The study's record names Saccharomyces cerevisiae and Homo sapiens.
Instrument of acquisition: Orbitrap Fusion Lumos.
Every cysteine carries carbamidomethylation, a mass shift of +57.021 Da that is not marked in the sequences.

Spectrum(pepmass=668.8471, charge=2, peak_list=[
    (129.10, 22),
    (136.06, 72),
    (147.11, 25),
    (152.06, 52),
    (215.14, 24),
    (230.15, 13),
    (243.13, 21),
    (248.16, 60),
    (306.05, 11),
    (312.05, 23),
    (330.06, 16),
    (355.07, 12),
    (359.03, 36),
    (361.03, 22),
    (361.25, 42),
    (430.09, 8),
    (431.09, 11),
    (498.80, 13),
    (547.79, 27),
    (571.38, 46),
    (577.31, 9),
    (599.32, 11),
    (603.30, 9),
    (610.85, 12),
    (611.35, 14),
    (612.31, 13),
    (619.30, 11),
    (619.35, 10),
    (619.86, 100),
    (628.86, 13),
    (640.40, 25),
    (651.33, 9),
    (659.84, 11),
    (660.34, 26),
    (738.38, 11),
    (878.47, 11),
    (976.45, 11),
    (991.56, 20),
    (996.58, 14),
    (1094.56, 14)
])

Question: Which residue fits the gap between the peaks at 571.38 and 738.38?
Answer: Gap: 167.00 | Match: serine (S) with phosphorylation | Residue mass: 167.00

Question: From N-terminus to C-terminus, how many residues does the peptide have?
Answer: Peptide length = 11 residues.

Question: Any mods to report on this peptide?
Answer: Yes. Present: phosphorylation on S6.

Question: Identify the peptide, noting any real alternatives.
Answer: LENNKS[Phospho]PILTK
Reliability: confident, 99%

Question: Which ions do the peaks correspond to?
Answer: y_1-H2O (129.10) | y_1 (147.11) | a_2 (215.14) | y_2-H2O (230.15) | b_2 (243.13) | y_2 (248.16) | y_3 (361.25) | y_9-H3PO4++ (498.80) | y_9++ (547.79) | y_5 (571.38) | b_5 (599.32) | y_10-H2O++ (603.30) | y_10++ (612.31) | precursor-H3PO4++ (619.86) | y_6-H3PO4 (640.40) | precursor-H2O++ (659.84) | precursor-NH3++ (660.34) | y_6 (738.38) | b_8-H3PO4 (878.47) | b_8 (976.45) | b_9-H3PO4 (991.56) | y_9-H3PO4 (996.58) | y_9 (1094.56)

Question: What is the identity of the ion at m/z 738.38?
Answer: Ion y_6 is the peak at m/z 738.38: the last 6 residues (SPILTK), charge 1+.